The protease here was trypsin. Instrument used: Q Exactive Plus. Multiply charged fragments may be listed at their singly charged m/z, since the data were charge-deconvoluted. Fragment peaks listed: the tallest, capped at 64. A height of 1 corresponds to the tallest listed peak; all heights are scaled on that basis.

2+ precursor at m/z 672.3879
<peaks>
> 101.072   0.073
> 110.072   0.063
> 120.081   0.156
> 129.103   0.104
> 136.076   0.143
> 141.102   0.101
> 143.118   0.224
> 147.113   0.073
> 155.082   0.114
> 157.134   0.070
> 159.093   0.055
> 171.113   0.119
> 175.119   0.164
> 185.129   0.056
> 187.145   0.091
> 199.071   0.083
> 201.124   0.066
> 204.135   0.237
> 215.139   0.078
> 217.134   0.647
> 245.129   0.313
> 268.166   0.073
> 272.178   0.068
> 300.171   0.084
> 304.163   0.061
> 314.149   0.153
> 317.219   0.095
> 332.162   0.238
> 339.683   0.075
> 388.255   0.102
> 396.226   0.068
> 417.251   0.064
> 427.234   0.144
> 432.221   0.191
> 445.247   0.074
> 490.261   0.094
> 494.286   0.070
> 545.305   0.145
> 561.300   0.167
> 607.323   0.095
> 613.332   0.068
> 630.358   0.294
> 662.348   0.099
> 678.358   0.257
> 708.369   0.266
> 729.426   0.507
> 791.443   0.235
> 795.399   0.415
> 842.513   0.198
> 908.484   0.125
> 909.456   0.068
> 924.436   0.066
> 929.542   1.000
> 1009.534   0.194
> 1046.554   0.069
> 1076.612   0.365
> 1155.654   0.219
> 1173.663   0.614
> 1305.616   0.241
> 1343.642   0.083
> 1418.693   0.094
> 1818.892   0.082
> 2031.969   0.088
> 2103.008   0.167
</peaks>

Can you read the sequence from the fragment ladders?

At charge 2+, a precursor m/z of 672.3879 gives a neutral mass of 1342.761 Da.

Take water plus a proton (19.018) as the start and read the y series from the C-terminus:
y1 147.113: +128.095 = K
y2 204.135: +57.022 = G
y3 317.219: +113.084 = L/I
y4 388.255: +71.036 = A
y6 630.358: +242.103 = a gap that may be N + Q (this step gives no order)
y7 729.426: +99.068 = V
y8 842.513: +113.087 = L/I
y9 929.542: +87.029 = S
y10 1076.612: +147.070 = F
y11 1173.663: +97.051 = P
Taking the last y ion from MH+ leaves 170.11 = a gap that may be A + V, or G + L/I (this step gives no order)

The b ladder begins at 1.007 (a proton) and is read from the N-terminus:
b2 171.113: +170.106 = a gap that may be A + V, or G + L/I (this step gives no order)
b3 268.166: +97.053 = P

Reading, N- to C-terminus: [170.106 Da]PFSLV[242.103 Da]ALGK (unresolved stretches are given as masses). Any L could be I.

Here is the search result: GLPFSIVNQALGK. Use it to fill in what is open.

GL accounts for the 170.106 gap (calc. 170.106).
NQ accounts for the 242.103 gap (calc. 242.102).
The whole peptide comes to 1342.761 Da, against 1342.761 measured.

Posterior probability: 99%
Fragment annotation: 147.113 y1 | 204.135 y2 | 317.219 y3 | 388.255 y4 | 630.358 y6 | 729.426 y7 | 842.513 y8 | 929.542 y9 | 1076.612 y10 | 1173.663 y11 | 171.113 b2 | 268.166 b3 | 129.103 y1-H2O | 613.332 y6-NH3 | 1155.654 y11-H2O | 143.118 a2 | 157.134 AL-CO internal | 185.129 AL internal | 201.124 SI internal | 217.134 PF-CO internal | 245.129 PF internal | 314.149 PFS-H2O internal | 332.162 PFS internal | 427.234 NQAL internal | 445.247 LPFS internal | 101.072 immonium Q | 120.081 immonium F